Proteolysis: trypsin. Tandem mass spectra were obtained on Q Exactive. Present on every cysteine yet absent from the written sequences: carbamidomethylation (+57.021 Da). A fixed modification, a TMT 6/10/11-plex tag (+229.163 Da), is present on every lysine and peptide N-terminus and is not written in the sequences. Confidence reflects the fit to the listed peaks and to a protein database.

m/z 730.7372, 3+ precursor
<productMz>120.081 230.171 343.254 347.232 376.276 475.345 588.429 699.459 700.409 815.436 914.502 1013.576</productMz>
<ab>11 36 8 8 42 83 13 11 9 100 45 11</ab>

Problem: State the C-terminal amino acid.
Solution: Lysine, written K.

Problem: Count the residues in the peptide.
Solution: Residue count: 15.

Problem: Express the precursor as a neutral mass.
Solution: Subtract 1.00728 from the m/z and multiply the result by 3: 2189.190 Da.

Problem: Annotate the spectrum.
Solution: 230.171 [tag ion], 343.254 [b1], 376.276 [y1], 475.345 [y2], 588.429 [y3], 699.459 [y4-NH3], 700.409 [b4], 815.436 [b5], 914.502 [b6], 1013.576 [b7]

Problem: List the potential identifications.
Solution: LELDDVVSNMEQIVK - 0.99